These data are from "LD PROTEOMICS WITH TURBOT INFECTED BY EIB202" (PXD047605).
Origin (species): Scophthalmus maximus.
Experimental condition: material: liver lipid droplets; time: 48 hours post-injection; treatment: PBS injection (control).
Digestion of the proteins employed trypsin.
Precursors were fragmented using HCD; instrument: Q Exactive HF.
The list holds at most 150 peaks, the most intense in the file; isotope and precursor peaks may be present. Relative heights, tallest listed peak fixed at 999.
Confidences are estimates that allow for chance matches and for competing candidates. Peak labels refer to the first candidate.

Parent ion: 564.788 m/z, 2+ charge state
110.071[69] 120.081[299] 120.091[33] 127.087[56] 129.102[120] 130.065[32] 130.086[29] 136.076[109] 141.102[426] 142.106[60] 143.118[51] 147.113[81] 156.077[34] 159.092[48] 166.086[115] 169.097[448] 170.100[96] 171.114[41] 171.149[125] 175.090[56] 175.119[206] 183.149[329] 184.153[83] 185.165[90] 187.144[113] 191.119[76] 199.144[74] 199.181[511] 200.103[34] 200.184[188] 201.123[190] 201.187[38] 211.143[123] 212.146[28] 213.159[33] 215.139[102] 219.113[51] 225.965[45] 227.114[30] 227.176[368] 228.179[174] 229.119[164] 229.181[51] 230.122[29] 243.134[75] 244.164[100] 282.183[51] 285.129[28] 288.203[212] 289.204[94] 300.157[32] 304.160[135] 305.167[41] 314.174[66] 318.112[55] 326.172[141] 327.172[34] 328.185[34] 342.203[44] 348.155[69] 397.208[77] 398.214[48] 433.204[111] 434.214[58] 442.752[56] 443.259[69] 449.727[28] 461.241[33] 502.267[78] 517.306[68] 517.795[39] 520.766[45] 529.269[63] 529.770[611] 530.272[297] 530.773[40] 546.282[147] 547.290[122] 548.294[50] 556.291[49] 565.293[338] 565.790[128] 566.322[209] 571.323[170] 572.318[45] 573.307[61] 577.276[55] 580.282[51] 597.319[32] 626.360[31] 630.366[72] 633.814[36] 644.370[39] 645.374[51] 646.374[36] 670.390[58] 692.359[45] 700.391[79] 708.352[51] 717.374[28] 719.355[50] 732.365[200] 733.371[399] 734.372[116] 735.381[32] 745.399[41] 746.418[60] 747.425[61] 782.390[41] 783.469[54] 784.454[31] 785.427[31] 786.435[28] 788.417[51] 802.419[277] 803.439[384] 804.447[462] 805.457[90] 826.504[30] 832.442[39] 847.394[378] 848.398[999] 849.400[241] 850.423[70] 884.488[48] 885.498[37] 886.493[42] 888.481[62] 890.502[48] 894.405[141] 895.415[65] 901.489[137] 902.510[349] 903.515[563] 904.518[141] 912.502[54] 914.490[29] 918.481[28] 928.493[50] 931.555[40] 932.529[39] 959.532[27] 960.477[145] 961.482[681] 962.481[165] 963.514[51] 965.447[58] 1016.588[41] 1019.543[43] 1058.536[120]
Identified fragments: y1 = 175.119, y2 = 304.160, y3 = 433.204, y4 = 546.282, y5 = 732.365, y6 = 847.394, y7 = 960.477, y8^2 = 529.269, b2 = 169.097, b3 = 282.183, b4 = 397.208, a2 = 141.102, imm. W = 159.092, a2 13C = 142.106, b2 13C = 170.100, y2 13C = 305.167
Suggested sequence: APIDWLEER
Confidence: confident
PTMs: none; Molecular formula: C51H77N13O16; Explained intensity: 15%; Backbone bonds with an ion: 8 of 8